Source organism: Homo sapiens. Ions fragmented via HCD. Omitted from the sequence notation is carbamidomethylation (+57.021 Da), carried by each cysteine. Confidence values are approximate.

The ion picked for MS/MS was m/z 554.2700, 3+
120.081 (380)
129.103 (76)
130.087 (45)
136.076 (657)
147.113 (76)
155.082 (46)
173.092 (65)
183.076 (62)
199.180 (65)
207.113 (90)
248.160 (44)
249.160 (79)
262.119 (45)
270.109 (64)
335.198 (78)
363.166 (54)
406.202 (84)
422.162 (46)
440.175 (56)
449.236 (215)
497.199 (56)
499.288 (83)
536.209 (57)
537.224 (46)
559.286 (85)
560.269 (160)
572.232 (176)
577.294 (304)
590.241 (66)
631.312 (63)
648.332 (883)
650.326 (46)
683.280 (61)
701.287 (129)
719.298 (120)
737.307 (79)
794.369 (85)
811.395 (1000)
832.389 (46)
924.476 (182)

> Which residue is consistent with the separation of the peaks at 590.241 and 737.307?
For a gap of 147.066, the match is phenylalanine (F), with residue mass 147.068.

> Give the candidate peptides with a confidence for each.
EASSTGGFLYAQNSTK
Confidence: 0.90

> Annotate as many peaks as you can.
y1 = 147.113; y2 = 248.160; y4 = 449.236; y5 = 577.294; y6 = 648.332; y7 = 811.395; y7 2+ = 406.202; y8 = 924.476; b7 = 590.241; b8 = 737.307; y1-H2O = 129.103; y1-NH3 = 130.087; y5-H2O = 559.286; y5-NH3 = 560.269; y7-NH3 = 794.369; b2-H2O = 183.076; b3-H2O = 270.109; b7-H2O = 572.232; b8-H2O = 719.298; b9-H2O = 832.389; a2 = 173.092; internal GGF = 262.119; internal YAQ = 363.166; imm(F) = 120.081; imm(Y) = 136.076

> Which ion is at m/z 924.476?
The identity of the m/z 924.476 peak is y8: the last 8 residues (LYAQNSTK), charge 1+.

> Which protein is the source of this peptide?
Kv channel-interacting protein 4 (KCNIP4, Q6PIL6), residues 15 to 30.

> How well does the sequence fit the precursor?
Computed m/z 554.2653, giving +8.5 ppm error.